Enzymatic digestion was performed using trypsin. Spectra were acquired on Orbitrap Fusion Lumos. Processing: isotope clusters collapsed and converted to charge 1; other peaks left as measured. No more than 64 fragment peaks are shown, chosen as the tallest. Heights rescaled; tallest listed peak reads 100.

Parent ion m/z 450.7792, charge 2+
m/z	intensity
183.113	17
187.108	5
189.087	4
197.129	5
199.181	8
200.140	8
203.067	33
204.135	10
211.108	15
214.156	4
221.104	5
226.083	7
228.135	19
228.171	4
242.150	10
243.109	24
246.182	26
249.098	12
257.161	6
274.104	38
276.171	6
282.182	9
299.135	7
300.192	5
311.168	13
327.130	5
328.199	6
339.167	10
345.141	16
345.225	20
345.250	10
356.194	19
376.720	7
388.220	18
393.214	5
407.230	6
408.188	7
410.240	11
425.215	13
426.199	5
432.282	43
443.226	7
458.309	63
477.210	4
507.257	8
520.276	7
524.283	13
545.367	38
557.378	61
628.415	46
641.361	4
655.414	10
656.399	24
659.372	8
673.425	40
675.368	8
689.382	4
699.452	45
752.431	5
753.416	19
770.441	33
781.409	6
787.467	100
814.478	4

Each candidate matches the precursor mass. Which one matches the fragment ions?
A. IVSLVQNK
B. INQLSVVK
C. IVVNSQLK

INQLSVVK (B). Matched b and y ions stand at 2 for A, 8 for B and 2 for C.

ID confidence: confident, 99%
Fragment annotation:
200.140	a2
211.108	b2-NH3
228.135	b2
228.171	y2-H2O
246.182	y2
282.182	internal-LSV-H2O
300.192	internal-LSV
328.199	a3
339.167	b3-NH3
345.250	y3
356.194	b3
432.282	y4
443.226	internal-NQLS
545.367	y5
655.414	y6-H2O
656.399	y6-NH3
673.425	y6
770.441	y7-NH3
787.467	y7